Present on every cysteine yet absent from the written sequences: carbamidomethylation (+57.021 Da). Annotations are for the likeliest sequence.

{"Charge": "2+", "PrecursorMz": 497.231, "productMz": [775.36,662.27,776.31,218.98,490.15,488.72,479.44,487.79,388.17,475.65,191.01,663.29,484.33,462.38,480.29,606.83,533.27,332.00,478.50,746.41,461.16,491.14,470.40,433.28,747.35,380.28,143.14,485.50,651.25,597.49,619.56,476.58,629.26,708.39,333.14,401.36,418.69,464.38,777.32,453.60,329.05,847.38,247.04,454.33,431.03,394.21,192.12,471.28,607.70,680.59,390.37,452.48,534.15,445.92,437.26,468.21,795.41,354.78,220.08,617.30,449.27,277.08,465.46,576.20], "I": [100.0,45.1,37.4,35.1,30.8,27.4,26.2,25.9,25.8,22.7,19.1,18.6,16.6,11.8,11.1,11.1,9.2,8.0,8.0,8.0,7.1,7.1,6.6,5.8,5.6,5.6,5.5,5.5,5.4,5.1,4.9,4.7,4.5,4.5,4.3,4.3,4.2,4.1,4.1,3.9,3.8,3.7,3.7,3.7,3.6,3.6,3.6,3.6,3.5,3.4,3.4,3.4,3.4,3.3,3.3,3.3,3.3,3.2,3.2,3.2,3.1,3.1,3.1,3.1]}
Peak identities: y5 at 533.27; y6 at 662.27; y7 at 775.36; y7²⁺ at 388.17; b2 at 218.98; b4 at 461.16; b5 at 576.20; b8 at 847.38; b6-H2O at 629.26; a2 at 191.01; b3 or y6²⁺ at 332.00; y5 isotope at 534.15; y6 isotope at 663.29
Match: SMIEDAEAK
Posterior probability: 0.99
Mods: none; Calculated mass: 992.4485 Da; Intensity explained: 41%; Cleavages seen: 5 of 8; Protein match: Cysteine synthase (KP509_03G091800, A0A8T2V619); Observed mass: 992.447 Da; Residues the ladder does not order: S1-M2, A6-A8

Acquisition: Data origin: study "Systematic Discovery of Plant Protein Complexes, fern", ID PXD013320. The sample was obtained from Ceratopteris richardii. Recorded for this sample: run type: fraction series; material: frond extract; extract: native extract, size exclusion chromatography. Proteins were proteolysed with trypsin. Data acquired on Orbitrap Fusion. Fragment masses are of low resolution, good to about 0.5 m/z.